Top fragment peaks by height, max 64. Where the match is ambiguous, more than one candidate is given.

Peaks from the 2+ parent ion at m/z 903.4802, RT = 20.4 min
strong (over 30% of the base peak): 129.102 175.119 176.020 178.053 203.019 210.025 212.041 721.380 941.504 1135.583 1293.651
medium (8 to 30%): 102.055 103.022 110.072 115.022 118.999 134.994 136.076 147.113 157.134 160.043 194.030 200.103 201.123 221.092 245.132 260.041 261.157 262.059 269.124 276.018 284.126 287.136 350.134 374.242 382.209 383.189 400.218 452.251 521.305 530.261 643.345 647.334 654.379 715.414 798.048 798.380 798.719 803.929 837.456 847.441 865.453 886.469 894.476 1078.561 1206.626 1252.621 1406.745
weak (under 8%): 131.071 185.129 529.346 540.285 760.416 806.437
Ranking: {"AQSLLSAGHPEGEQIIR": "very strong, 99%"}
Modified residues: none
Formula: C77H128N24O26
Precursor error: +1.5 ppm
Bond coverage: 11 of 16
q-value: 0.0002
From protein: Spectrin beta chain, erythrocytic (Sptb, P15508)
Location: 1639-1655
Order not fixed by the main ion series: A1-Q2, P10-E11, G12-E13, Q14-I16
What each peak is: 175.12 = y1+, 529.35 = y4+, 715.41 = y6+, 941.50 = y8+, 1078.56 = y9+, 1135.58 = y10+, 1206.63 = y11+, 1293.65 = y12+, 647.33 = y12++, 1406.75 = y13+, 760.42 = y14++, 803.93 = y15++, 200.10 = b2+, 287.14 = b3+, 400.22 = b4+, 865.45 = b9+, 269.12 = b3-H2O+, 382.21 = b4-H2O+, 383.19 = b4-NH3+, 847.44 = b9-H2O+, 837.46 = a9+, 894.48 = precursor-H2O++, 284.13 = internal PEG, 102.06 = immonium E, 110.07 = immonium H

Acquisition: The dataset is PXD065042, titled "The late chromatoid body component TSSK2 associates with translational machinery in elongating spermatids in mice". Biological source: Mus musculus. Sample conditions: strain: C57BL/6; material: testis lysate; treatment: anti-TSSK2 immunoprecipitation; extract: co-immunoprecipitation on Protein G beads. The proteins were cleaved with trypsin. Which instrument and fragmentation? Q Exactive HF and HCD.